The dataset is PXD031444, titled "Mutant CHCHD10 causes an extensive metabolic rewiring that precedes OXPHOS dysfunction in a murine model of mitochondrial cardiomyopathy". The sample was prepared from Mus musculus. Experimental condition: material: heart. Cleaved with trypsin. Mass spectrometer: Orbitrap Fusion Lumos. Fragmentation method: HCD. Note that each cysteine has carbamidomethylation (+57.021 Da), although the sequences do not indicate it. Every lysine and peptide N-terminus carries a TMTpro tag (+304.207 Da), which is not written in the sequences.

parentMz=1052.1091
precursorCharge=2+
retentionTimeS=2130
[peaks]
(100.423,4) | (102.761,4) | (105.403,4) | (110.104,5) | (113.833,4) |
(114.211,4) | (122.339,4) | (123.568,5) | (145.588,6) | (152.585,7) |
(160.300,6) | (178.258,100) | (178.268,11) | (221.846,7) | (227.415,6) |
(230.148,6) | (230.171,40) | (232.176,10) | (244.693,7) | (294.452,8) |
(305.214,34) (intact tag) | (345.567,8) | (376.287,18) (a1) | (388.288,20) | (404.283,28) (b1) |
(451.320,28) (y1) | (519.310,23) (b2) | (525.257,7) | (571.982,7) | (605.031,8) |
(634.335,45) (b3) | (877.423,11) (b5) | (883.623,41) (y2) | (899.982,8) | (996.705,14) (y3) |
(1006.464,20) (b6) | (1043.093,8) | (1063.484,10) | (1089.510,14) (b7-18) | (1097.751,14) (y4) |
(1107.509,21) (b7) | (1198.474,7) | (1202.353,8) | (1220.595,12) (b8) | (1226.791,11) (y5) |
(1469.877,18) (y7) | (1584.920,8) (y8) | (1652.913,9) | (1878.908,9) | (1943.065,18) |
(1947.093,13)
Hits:
  VDDNEETIKK (high)
Modified residues: only the fixed ones | Chemical formula: C73[13C]21H158N16[15N]6O30 | Theoretical neutral mass: 2102.2041 Da | Mass error: -0.2 ppm | Matched intensity: 48% | Cleavages seen: 8 of 9 | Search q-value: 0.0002 | Protein's organism: Mus musculus | Measured neutral mass: 2102.204 Da | Order not shown by the fragments: N4-E5